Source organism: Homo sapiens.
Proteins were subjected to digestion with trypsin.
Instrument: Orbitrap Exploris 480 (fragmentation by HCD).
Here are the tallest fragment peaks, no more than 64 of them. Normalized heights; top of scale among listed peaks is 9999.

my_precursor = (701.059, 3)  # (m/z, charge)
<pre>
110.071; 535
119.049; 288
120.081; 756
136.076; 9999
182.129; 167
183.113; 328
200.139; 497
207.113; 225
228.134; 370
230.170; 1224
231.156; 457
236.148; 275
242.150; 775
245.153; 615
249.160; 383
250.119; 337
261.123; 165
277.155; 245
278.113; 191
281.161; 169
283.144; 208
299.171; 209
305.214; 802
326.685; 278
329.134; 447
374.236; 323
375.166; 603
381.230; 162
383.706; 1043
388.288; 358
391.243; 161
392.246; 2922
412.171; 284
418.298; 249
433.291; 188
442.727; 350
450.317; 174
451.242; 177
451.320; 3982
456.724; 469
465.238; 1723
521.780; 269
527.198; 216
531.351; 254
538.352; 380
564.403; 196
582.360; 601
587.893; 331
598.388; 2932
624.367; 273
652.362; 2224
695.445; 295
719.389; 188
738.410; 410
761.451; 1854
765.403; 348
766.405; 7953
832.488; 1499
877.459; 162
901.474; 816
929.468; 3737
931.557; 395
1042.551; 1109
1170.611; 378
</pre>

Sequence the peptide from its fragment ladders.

The precursor at m/z 701.059, charge 3+, has a neutral mass of 2100.155 Da.

y series from the C-terminal end, starting value H2O + H+ (19.018):
y1 451.320: +432.302 = K(+304.21)
y2 598.388: +147.068 = F
y3 761.451: +163.063 = Y
y4 832.488: +71.037 = A
y5 931.557: +99.069 = V
From the last y ion to the intact peptide (MH+): 1169.61 = a gap (residues unknown)

b-ion ladder, read starting at the N-terminus, from a single proton (1.007):
b1 392.246: +391.239 = S with the terminal +304.21
b3 652.362: +260.116 = possibly L/I + M(+15.99), or P + Y
b4 766.405: +114.043 = N
b5 929.468: +163.063 = Y
b6 1042.551: +113.083 = L/I
b7 1170.611: +128.060 = Q

From these steps alone: [TMTpro]-S[260.116]NYLQVAYFK[TMTpro]. I and L are not distinguished.

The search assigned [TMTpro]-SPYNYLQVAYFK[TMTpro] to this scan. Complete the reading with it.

- PY: calculated 260.116, observed 260.116
Total: 2100.154 Da calculated, 2100.155 Da from the precursor.

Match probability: 0.99
Fragment assignments:
imm Y 136.076
b(4) 766.405
y(1) 451.320
b(5) 929.468
y(2) 598.388
b(1) 392.246
b(3) 652.362
y(3) 761.451
y(4) 832.488
b(6) 1042.551
a(5) 901.474
whole tag 305.214
int LQ 242.150
imm F 120.081
int PYN 375.166
int QV-28 200.139
a(4) 738.410
y(5) 931.557
int YL-28 249.160
b(7) 1170.611
int QV 228.134
int YN-28 250.119
a(3) 624.367
int YL 277.155
int QVA 299.171
int YN 278.113
int PY 261.123
y(3)^2+ 381.230